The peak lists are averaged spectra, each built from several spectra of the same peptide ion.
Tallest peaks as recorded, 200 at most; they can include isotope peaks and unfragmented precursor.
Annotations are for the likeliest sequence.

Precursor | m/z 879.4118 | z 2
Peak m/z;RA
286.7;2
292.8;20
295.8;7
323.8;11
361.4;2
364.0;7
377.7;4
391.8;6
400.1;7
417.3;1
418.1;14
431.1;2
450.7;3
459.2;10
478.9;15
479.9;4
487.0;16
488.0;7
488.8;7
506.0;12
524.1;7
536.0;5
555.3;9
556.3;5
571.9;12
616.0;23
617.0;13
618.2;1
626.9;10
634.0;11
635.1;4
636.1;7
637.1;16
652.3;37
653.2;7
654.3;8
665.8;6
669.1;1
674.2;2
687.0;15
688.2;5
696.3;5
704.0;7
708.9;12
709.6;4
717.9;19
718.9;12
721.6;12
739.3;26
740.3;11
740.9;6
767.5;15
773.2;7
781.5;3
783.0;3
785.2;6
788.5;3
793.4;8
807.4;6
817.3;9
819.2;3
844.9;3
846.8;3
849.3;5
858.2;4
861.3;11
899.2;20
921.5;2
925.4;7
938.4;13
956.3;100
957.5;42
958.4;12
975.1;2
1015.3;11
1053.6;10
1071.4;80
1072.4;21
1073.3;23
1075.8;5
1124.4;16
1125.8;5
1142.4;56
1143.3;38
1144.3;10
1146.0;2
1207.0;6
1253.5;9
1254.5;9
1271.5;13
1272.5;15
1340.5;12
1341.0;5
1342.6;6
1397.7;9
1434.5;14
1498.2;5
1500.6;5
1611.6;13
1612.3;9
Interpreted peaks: y4 = 418.1, y5 = 555.3, y6 = 652.3, y7 = 739.3, y8 = 899.2, y9 = 956.3, y9^2+ = 478.9, y10 = 1071.4, y11 = 1142.4, y11^2+ = 571.9, y12 = 1271.5, y12^2+ = 636.1, y13 = 1434.5, y13^2+ = 717.9, y14^2+ = 767.5, b4 = 487.0, b12 = 1340.5, b15 = 1611.6, y4-H2O = 400.1, y9-H2O = 938.4, y11-H2O = 1124.4, y12-H2O = 1253.5, b7-NH3 = 785.2, a4 = 459.2, b4 M+1 = 488.0, y6 M+1 = 653.2, y7 M+1 = 740.3, y10 M+1 = 1072.4, y11 M+1 = 1143.3, y12-H2O M+1 = 1254.5
Likeliest peptide: Q(pyro)LVYEADGC(cam)SPHGTLK
Estimated confidence: confident
Modified residues: cyclisation to pyroglutamate on Q1 and carbamidomethylation on C9; Molecular formula: C76H116N20O26S; Calculated mass: 1756.8090 Da; Share of listed intensity explained: 54%

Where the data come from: The origin of the sample is Rattus norvegicus. MS/MS fragmentation: CID. The fragment scans are low resolution (about ±0.5 m/z).